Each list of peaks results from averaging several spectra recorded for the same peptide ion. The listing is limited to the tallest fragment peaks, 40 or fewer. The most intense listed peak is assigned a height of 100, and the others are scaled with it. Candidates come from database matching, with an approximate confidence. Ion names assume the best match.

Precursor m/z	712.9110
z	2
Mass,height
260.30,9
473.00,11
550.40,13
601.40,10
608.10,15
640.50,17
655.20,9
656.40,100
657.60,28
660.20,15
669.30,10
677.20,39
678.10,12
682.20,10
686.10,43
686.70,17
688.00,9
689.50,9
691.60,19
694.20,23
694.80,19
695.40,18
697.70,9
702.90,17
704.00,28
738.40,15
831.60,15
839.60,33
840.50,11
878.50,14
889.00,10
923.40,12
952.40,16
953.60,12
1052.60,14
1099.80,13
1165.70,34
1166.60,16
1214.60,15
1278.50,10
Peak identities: 260.30 is y2 +LK; 601.40 is y5 +VLE; 738.40 is y6 +H; 839.60 is y7 +T; 952.40 is y8 +I; 1099.80 is y9 +F; 550.40 is y9(2+); 1214.60 is y10 +D; 608.10 is y10(2+); 656.40 is y11(2+) +P; 473.00 is b4; 923.40 is b8; 1165.70 is b10 +LE; 669.30 is b6-H2O; 704.00 is prec-H2O(2+); 840.50 is y7 M+1; 953.60 is y8 M+1; 1166.60 is b10 M+1
Proposed sequence: IPDFITHVLELK
ID confidence: confident
Other possibilities: none close
Mods: none
Formula: C68H109N15O18
Explained intensity: 50%
Bonds covered: 9 of 11
Order taken from the database: L9-E10, L11-K12

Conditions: Sample organism: Schizosaccharomyces pombe. Method used for fragmentation: CID. Fragment masses are of low resolution, good to about 0.5 m/z.